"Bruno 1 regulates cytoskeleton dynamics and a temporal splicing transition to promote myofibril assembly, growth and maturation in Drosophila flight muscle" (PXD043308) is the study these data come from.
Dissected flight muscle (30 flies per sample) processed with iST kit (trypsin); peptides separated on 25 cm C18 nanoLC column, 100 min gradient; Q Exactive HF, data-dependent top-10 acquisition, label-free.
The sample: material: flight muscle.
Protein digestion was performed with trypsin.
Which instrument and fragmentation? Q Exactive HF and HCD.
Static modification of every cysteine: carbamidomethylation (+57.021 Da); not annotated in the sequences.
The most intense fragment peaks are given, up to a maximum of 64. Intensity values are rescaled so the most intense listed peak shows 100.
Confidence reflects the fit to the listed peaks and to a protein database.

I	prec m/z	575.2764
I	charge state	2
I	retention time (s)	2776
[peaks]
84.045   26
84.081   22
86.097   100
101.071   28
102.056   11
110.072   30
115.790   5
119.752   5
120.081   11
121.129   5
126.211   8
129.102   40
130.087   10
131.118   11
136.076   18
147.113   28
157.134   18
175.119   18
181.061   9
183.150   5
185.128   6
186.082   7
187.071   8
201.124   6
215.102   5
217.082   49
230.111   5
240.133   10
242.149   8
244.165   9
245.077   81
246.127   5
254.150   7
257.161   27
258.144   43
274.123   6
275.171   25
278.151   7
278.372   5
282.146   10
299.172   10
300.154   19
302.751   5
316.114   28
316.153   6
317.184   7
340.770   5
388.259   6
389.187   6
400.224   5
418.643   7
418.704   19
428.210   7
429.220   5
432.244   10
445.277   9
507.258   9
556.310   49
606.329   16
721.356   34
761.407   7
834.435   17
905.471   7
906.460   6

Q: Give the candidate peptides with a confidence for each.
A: DEAIDVTQMK
Match probability: 0.99

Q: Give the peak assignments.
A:
147.113 → y1+
278.151 → y2+
507.258 → y4+
606.329 → y5+
721.356 → y6+
834.435 → y7+
905.471 → y8+
245.077 → b2+
316.114 → b3+
129.102 → y1-H2O+
130.087 → y1-NH3+
389.187 → y3-NH3+
217.082 → a2+
300.154 → internal AID
316.153 → internal DVT
84.045 → immonium E-H2O
84.081 → immonium K-NH3
86.097 → immonium L/I
101.071 → immonium Q
102.056 → immonium E

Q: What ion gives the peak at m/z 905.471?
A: The peak at m/z 905.471 is the ion y8+, which here means the last 8 residues (AIDVTQMK), charge 1+.

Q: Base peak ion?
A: Assignment for m/z 86.097: immonium L/I, i.e. the immonium ion of leucine or isoleucine.